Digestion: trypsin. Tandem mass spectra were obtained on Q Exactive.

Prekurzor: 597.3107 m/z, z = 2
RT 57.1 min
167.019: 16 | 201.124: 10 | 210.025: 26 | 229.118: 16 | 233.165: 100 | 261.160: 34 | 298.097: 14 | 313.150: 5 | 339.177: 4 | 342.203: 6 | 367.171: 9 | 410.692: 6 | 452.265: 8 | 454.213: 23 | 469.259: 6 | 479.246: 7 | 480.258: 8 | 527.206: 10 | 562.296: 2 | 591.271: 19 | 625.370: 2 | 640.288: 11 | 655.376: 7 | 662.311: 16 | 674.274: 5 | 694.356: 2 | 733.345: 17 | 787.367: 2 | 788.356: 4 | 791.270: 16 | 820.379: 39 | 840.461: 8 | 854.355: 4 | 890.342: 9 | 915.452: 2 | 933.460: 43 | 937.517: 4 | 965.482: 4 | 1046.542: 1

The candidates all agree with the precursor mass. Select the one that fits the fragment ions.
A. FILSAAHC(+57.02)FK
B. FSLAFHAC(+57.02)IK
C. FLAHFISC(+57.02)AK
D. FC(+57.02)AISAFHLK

Which one? A, FILSAAHC(+57.02)FK. The b and y ions that match come to 10 for A, 2 for B, 4 for C and 1 for D.

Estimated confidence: very high
Fragment ions: 454.213 (y3+); 591.271 (y4+); 662.311 (y5+); 733.345 (y6+); 367.171 (y6++); 820.379 (y7+); 410.692 (y7++); 933.460 (y8+); 1046.542 (y9+); 261.160 (b2+); 915.452 (y8-H2O+); 233.165 (a2+); 201.124 (int LS); 298.097 (int HC(+57.02))